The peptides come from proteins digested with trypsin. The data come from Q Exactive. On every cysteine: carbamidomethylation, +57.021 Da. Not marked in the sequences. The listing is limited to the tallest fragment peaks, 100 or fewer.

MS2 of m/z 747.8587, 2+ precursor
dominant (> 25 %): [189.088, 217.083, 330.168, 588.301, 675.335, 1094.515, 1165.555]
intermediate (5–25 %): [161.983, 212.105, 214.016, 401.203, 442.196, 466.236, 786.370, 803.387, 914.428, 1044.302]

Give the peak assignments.
y5 588.301
y6 +S 675.335
y7 +Q 803.387
y8^2+ +Q 466.236
y9 +Y 1094.515
y10 +A 1165.555
b2 +SE 217.083
b3 +I 330.168
b4 +A 401.203
y7-NH3 786.370
y8-NH3 914.428
a2 189.088
internal PN 212.105
internal PNTE 442.196

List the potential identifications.
SEIAYQQSPNTEK
ID confidence: high, 99%

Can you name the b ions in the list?
b2, b3 and b4.

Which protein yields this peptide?
Uncharacterized protein (THAPSDRAFT_270329, B8CDL1, Thalassiosira pseudonana), residues 185 to 197.